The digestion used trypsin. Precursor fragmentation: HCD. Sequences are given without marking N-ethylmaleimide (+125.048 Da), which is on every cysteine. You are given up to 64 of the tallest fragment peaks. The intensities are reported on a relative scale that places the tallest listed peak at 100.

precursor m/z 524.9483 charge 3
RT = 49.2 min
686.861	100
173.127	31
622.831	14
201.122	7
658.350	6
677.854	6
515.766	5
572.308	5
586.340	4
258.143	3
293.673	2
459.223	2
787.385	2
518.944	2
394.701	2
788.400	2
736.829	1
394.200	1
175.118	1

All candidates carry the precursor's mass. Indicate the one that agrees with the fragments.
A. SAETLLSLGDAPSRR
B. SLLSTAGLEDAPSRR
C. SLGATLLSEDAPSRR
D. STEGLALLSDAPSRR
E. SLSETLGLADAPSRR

C - SLGATLLSEDAPSRR. The counts of b and y ions that match are 3 for A, 5 for B, 11 for C, 5 for D and 5 for E.

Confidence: 98%
Ion assignments: 173.127 (a2) | 175.118 (y1) | 201.122 (b2) | 258.143 (b3) | 293.673 (y5(2+)) | 459.223 (y8(2+)) | 515.766 (y9(2+)) | 518.944 (parent-H2O(3+)) | 572.308 (y10(2+)) | 586.340 (y5) | 622.831 (y11(2+)) | 658.350 (y12(2+)) | 677.854 (y13-H2O(2+)) | 686.861 (y13(2+))